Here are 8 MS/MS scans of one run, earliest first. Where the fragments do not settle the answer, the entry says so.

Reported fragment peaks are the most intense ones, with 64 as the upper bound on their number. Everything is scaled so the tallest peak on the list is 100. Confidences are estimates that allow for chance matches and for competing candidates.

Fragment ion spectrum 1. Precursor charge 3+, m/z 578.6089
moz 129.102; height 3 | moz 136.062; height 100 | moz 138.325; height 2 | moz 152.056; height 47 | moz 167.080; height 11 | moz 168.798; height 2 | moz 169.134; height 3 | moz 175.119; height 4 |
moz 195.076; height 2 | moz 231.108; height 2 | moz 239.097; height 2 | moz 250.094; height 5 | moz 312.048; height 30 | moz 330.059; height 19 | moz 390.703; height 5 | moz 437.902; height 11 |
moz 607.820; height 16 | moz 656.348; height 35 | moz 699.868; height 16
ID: AS[Phospho]PSPPAHAEHGGVLAR
P(correct): 0.80
Close rivals: ASPS[Phospho]PPAHAEHGGVLAR 0.10
Localization is not certain.
Peak identities under the best match: y1 (175.119), y12 2+ (607.820), y13 2+ (656.348), y14 2+ (699.868)

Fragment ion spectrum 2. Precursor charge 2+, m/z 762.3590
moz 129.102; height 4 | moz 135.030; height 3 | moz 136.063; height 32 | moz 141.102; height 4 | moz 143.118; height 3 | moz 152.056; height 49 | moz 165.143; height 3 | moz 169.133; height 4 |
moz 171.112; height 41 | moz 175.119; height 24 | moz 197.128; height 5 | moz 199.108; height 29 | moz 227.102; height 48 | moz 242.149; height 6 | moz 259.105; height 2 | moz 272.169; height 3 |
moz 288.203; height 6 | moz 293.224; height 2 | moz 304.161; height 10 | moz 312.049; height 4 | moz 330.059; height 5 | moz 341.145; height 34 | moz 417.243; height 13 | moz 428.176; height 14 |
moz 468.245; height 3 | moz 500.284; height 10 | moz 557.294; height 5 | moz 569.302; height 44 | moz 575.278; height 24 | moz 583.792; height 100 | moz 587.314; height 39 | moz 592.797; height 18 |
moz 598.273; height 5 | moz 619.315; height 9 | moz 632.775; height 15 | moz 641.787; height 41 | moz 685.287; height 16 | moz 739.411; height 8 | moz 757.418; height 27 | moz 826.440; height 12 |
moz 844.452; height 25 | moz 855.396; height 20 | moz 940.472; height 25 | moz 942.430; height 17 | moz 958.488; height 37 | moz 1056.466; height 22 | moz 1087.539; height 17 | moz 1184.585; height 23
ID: LGAPENSGIST[Phospho]LER
P(correct): 0.90
Close rivals: LGAPENSGIS[Phospho]TLER 0.10
Localization is not certain.
Error: +0.4 ppm
Peak identities under the best match: y1 (175.119), y2 (304.161), y3 (417.243), y5 (685.287), y7 (855.396), y8 (942.430), y9 (1056.466), y11 2+ (641.787), b2 (171.112), b3 (242.149), b5 (468.245), y4-H3PO4 (500.284), y5-H3PO4 (587.314), y7-H3PO4 (757.418), y8-H3PO4 (844.452), y9-H3PO4 (958.488), y10-H3PO4 (1087.539), y11-H3PO4 (1184.585), y11-H3PO4 2+ (592.797), y11-H2O 2+ (632.775), a2 (143.118), int. PE-CO (199.108), int. PE (227.102), int. NSG (259.105), int. PEN (341.145), int. PENS (428.176)

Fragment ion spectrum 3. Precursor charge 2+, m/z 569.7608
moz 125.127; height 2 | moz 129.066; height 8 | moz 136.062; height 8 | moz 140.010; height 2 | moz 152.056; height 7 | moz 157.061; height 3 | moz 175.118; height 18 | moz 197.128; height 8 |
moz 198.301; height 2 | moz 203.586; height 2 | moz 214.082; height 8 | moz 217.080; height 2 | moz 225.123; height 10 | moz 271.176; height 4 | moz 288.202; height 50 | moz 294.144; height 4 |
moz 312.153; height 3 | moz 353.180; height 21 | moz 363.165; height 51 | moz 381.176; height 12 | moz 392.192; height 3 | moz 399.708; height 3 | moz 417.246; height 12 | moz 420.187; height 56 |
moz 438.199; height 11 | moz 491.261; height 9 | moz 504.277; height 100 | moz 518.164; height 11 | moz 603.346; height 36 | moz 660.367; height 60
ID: [Gln->pyro-Glu]-QLSS[Phospho]GVSEIR
P(correct): 0.50
Close rivals: [Gln->pyro-Glu]-QLS[Phospho]SGVSEIR 0.45
Localization is not certain.
Peak identities under the best match: y1 (175.118), y2 (288.202), y3 (417.246), y4 (504.277), y5 (603.346), y6 (660.367), b2 (225.123), b3 (312.153), y2-NH3 (271.176), b3-H2O (294.144), b4-H3PO4 (381.176), b5-H3PO4 (438.199), b5-H2O (518.164), a2 (197.128), int. SE (217.080)

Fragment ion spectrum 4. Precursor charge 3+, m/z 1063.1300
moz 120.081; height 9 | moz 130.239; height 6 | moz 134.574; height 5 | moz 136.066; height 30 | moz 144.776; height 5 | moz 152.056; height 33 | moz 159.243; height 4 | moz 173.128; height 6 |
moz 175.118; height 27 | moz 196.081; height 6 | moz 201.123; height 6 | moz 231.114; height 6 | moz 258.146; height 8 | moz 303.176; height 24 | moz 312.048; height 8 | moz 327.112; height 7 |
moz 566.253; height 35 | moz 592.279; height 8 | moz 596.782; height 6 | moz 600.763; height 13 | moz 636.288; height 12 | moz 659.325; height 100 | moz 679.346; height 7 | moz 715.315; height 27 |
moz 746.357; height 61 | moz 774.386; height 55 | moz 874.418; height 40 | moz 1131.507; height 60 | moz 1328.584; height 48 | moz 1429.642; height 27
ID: GSFSGRLS[Phospho]PAYSLGSLTGAS[Phospho]PC[Carbamidomethyl]QSPC[Carbamidomethyl]VQR
P(correct): 0.70
Close rivals: GSFS[Phospho]GRLSPAYSLGSLTGAS[Phospho]PC[Carbamidomethyl]QSPC[Carbamidomethyl]VQR 0.05; GS[Phospho]FSGRLSPAYSLGSLTGAS[Phospho]PC[Carbamidomethyl]QSPC[Carbamidomethyl]VQR 0.05
Localization is not certain.
Peak identities under the best match: y1 (175.118), y2 (303.176), y5 (659.325), y6 (746.357), y7 (874.418), y9 (1131.507), y9 2+ (566.253), b6 (592.279), y10-H3PO4 2+ (600.763), y11-H3PO4 2+ (636.288), y12-H3PO4 (1328.584), y13-H3PO4 2+ (715.315), b8-H3PO4 (774.386), b12-H3PO4 2+ (596.782), int. SL-CO (173.128), int. SL (201.123), immonium F (120.081)

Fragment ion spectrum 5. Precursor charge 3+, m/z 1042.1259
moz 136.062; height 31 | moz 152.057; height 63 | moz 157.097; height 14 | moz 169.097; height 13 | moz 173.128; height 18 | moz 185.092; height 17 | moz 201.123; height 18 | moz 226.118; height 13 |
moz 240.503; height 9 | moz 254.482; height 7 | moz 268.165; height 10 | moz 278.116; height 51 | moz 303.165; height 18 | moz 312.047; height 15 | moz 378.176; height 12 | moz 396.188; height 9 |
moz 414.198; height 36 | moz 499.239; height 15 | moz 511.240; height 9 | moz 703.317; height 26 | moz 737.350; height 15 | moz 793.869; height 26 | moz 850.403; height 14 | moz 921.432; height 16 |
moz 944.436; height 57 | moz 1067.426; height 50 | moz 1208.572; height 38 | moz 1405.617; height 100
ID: SLSPS[Phospho]PESSASPVPSTQPQLTEGSHFMC[Carbamidomethyl]V
P(correct): 0.20
Close rivals: SLSPSPESSAS[Phospho]PVPSTQPQLTEGSHFMC[Carbamidomethyl]V 0.15; SLS[Phospho]PSPESSASPVPSTQPQLTEGSHFMC[Carbamidomethyl]V 0.15
Localization is not certain.
Peak identities under the best match: y2 (278.116), y9 (1067.426), y12 (1405.617), y12 2+ (703.317), b2 (201.123), b13-H3PO4 (1208.572), a2 (173.128), int. SP-CO (157.097), int. SP (185.092), int. QP (226.118), int. PSTQ (414.198)

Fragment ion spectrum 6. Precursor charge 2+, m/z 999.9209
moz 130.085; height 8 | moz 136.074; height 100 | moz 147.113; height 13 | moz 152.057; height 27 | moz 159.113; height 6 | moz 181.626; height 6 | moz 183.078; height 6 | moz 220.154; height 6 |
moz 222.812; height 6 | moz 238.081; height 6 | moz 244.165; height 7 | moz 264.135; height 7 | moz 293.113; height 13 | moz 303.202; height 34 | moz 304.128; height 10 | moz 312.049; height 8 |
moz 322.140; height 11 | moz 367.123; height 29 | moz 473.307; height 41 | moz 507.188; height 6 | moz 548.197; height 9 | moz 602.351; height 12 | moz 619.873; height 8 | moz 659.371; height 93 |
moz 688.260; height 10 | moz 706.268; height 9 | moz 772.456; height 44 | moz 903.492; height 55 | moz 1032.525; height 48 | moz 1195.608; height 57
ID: TGYES[Phospho]GEYEMLGEGLGVK
P(correct): 0.95
Error: -2.8 ppm | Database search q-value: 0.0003
Peak identities: y1 (147.113), y3 (303.202), y5 (473.307), y6 (602.351), y7 (659.371), y8 (772.456), y9 (903.492), y11 (1195.608), b3 (322.140), y1-NH3 (130.085), b3-H2O (304.128), b7-H3PO4 (706.268), int. YE (293.113), immonium Y (136.074)

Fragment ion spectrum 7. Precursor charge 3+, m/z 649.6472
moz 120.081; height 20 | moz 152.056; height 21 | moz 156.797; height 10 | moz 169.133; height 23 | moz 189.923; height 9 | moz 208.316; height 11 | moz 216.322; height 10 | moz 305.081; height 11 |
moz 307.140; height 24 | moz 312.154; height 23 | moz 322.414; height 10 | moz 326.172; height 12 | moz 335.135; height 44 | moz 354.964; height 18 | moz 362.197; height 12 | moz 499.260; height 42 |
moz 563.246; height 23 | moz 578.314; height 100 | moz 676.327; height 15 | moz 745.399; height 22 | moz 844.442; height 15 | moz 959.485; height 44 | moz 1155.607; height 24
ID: EGS[Phospho]PLDIPVDVFVHQSK
P(correct): 0.90
Error: +0.6 ppm | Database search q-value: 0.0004
Peak identities: y3 (362.197), y4 (499.260), y6 (745.399), y8 (959.485), y10 (1155.607), y10 2+ (578.314), int. PVD (312.154), int. PLD (326.172), immonium F (120.081)

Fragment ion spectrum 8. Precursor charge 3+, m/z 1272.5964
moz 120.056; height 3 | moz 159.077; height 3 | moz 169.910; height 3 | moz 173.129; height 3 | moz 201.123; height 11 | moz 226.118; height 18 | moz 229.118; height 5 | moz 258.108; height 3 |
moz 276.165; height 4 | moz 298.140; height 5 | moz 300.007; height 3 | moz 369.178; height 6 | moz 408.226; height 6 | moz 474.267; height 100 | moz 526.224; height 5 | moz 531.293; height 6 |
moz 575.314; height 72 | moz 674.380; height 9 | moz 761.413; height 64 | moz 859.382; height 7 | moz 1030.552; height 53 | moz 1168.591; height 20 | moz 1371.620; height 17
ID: DISAQEGASPASLMAMGTTSPQLSLSSS[Phospho]PTASVTPTTR
P(correct): 0.45
Close rivals: DISAQEGASPASLMAMGTTSPQLSLS[Phospho]SSPTASVTPTTR 0.05; DISAQEGASPASLMAMGTTSPQLSLSS[Phospho]SPTASVTPTTR 0.05
Localization is not certain.
Peak identities under the best match: y2 (276.165), y4 (474.267), y5 (575.314), y6 (674.380), y7 (761.413), y10 (1030.552), y13 (1371.620), b2 (229.118), b9 (859.382), b3-H2O (298.140), b4-H2O (369.178), a2 (201.123), int. SA (159.077), int. PQ (226.118), int. QE (258.108)

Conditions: The sample under study is from Homo sapiens. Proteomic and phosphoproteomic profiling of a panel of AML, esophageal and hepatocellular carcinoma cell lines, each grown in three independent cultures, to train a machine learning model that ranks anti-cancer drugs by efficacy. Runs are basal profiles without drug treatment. Conditions of this sample: material: cancer cell line. Digestion protease: trypsin. Data acquired on Q Exactive Plus.